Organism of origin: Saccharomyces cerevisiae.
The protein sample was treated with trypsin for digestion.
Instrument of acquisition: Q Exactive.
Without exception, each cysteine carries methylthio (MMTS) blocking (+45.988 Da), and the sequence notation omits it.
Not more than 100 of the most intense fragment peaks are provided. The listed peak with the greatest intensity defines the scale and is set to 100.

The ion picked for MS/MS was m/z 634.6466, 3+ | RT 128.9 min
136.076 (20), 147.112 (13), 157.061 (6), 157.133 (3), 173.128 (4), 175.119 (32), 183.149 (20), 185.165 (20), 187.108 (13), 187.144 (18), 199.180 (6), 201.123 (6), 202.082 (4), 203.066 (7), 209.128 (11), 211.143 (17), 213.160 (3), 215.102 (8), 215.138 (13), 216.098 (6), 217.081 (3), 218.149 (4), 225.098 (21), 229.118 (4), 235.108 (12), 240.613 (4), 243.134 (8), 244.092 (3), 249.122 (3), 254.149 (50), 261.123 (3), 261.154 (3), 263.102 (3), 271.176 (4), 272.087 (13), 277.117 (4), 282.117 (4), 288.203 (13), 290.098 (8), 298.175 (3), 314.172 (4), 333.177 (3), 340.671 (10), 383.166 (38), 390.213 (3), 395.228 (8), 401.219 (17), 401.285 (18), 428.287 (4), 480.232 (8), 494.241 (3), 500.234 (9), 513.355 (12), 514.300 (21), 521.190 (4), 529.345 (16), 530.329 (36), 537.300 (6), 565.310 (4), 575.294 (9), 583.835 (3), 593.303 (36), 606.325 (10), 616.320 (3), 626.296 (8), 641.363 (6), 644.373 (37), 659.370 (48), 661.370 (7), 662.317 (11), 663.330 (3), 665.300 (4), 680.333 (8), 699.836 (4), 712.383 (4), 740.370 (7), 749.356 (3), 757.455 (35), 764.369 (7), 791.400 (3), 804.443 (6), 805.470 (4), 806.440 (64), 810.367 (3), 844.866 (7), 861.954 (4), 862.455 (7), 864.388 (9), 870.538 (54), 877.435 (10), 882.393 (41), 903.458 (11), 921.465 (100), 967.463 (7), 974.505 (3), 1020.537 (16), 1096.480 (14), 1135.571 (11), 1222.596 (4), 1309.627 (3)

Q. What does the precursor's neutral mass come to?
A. 1900.918 Da = 3 × (m/z − 1.00728).

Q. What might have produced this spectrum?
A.
1. SHGTPLSSDVDFEEIIR, probability 99%

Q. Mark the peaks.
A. 173.128 is int. LS-CO, 175.119 is y1, 183.149 is int. PL-CO, 187.108 is int. DV-CO, 201.123 is int. LS, 203.066 is int. SD, 211.143 is int. PL, 215.102 is int. DV, 215.138 is int. EI-CO, 225.098 is b2, 235.108 is int. DF-CO, 240.613 is b5 2+, 243.134 is int. EI, 249.122 is int. FE-CO, 263.102 is int. DF, 271.176 is y2-NH3, 272.087 is int. SSD-H2O, 277.117 is int. FE, 282.117 is b3, 288.203 is y2, 290.098 is int. SSD, 298.175 is int. PLS, 340.671 is b7 2+, 383.166 is b4, 401.285 is y3, 500.234 is int. PLSSD, 521.190 is int. DFEE, 530.329 is y4, 565.310 is a6, 575.294 is b6-H2O, 593.303 is b6, 641.363 is y5-H2O, 659.370 is y5, 662.317 is b7-H2O, 680.333 is b7, 749.356 is b8-H2O, 806.440 is y6, 864.388 is b9-H2O, 882.393 is b9, 903.458 is y7-H2O, 921.465 is y7, 1020.537 is y8, 1096.480 is b11, 1135.571 is y9, 1222.596 is y10, 1309.627 is y11

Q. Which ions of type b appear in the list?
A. b2, b3, b4, b5, b6, b7, b9 and b11.